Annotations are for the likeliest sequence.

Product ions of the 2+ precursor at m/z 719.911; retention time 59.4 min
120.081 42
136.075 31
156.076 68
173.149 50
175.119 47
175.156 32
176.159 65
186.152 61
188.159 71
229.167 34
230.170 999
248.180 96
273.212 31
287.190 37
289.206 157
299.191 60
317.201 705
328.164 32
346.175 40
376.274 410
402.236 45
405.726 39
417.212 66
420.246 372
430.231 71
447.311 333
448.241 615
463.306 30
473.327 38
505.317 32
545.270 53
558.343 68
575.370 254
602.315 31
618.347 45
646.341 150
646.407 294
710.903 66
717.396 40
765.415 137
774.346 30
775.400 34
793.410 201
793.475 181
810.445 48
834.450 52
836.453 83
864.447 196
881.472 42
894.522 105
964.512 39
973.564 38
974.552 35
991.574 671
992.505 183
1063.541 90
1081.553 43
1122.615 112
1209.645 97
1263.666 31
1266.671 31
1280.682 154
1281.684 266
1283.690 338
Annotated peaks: {"y1 +K[+229.1629]": 376.274, "y2 +A": 447.311, "y3 +Q": 575.370, "y4 +A": 646.407, "y5 +F": 793.475, "y6 +T": 894.522, "y7 +P": 991.574, "y8 +M": 1122.615, "b1 +[+229.1629]-S": 317.201, "b2 +M": 448.241, "b4 +PT": 646.341, "b5 +F": 793.410, "b6 +A": 864.447, "b7 +Q": 992.505, "b8 +A": 1063.541, "y3-NH3": 558.343, "y7-H2O": 973.564, "y7-NH3": 974.552, "b2-H2O": 430.231, "b5-H2O": 775.400, "a1": 289.206, "a2": 420.246, "a4": 618.347, "a5": 765.415, "a6": 836.453, "a7": 964.512, "precursor-H2O++": 710.903, "internal-PTF-H2O": 328.164, "internal-PTF": 346.175, "internal-PTFA": 417.212, "internal-PTFAQ": 545.270, "Imm-F": 120.081, "whole tag": 230.170}
ID: [+229.1629]-SMPTFAQAK[+229.1629]
Conf.: 99%
Mods: a TMT 6/10/11-plex tag on the N-terminus and a TMT 6/10/11-plex tag on K9
Calculated monoisotopic mass: 1437.8056 Da
Share of listed intensity explained: 77%
Backbone bonds with an ion: 8 of 8
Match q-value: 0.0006
Protein: RE03785p (Ugt37D1, Q8SZD9)
Position in protein: 246-254
Species: Drosophila melanogaster
Measured neutral mass: 1437.807 Da
Stretches of unproven order: none

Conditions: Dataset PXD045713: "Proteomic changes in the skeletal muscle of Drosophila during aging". Derived from Drosophila melanogaster. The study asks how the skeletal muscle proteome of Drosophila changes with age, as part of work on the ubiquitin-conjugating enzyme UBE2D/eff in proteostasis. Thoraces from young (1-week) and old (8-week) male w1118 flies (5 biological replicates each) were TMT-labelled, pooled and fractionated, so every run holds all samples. The proteins had been digested by trypsin. Spectra were acquired by HCD fragmentation; the instrument was Orbitrap Fusion.